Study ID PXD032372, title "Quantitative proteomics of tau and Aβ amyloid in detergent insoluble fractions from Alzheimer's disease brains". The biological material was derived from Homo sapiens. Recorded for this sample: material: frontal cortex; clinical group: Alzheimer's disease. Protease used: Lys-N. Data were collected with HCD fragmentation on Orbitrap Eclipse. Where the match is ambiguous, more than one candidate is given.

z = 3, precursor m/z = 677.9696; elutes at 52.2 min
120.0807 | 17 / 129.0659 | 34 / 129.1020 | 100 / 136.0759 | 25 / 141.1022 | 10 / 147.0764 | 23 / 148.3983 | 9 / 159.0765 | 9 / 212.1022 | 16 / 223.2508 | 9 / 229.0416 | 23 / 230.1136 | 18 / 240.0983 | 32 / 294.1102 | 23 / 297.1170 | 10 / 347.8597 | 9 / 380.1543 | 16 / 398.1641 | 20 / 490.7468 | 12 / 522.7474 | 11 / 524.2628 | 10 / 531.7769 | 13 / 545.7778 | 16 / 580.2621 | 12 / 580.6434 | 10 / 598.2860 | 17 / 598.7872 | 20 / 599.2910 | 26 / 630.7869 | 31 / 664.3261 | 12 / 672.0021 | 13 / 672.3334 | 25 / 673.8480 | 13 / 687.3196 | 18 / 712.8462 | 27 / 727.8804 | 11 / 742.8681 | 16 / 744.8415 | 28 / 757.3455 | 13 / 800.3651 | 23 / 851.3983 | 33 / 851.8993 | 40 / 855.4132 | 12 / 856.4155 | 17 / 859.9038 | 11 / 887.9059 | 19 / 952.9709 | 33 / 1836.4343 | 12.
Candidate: EQGTQDITDASERGLHM[+15.9949]Q
Certainty: highly likely
Formula: C80H130N26O34S; Theoretical neutral mass: 2030.8963 Da; Cleavages seen: 8 of 17; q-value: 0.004; From protein: Neurocan core protein (NCAN, O14594); Taxon: Homo sapiens; Termini: one end was not made by the enzyme; Stretches of unproven order: E1-Q2, G3-D6, A10-G14, L15-H16
Peak annotations: y1 +Q at 147.0764, y2 +M[+15.9949] at 294.1102, y9^2 at 522.7474, y10^2 +D at 580.2621, y11^2 +T at 630.7869, y12^2 +I at 687.3196, y16^2 at 887.9059, b14^2 at 744.8415, y1-18 at 129.0659, y9-64^2 at 490.7468, y11-64^2 at 598.7872, y14-17^2 at 800.3651, b2-18 at 240.0983, b3-18 at 297.1170, b4-18 at 398.1641, a2 at 230.1136, y11-64^2 iso1 at 599.2910